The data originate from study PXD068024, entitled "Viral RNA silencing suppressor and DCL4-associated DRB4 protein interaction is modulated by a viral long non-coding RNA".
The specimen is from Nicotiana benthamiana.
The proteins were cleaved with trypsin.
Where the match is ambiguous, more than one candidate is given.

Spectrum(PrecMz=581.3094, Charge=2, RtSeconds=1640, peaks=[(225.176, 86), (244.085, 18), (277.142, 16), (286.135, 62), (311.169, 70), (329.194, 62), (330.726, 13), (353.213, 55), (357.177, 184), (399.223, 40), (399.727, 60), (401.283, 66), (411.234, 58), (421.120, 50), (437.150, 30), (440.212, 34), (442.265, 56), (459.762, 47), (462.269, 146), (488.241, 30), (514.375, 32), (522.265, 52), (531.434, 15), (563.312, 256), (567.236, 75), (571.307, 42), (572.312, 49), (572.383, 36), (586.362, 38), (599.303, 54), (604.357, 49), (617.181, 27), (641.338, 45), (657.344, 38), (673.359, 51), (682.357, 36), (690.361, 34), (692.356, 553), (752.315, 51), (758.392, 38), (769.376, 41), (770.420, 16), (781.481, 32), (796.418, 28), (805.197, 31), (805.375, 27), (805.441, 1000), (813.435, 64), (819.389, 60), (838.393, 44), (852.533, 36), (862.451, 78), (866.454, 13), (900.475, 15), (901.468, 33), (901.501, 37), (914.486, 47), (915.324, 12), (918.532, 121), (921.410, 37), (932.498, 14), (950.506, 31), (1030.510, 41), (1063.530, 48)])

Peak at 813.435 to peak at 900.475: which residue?
The spacing comes out at 87.040. That corresponds to serine (S), residue mass 87.032.

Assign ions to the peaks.
y4 462.269, y5 563.312, y6 692.356, y7 805.441, y8 918.532, y8(2+) 459.762, b4 357.177, b6 599.303, b8 813.435, b9 900.475, y8-17 901.501, a6 571.307, prec-18(2+) 572.312

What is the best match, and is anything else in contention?
GDAILETLSSR
Probability correct: 99%
Close rivals: none in contention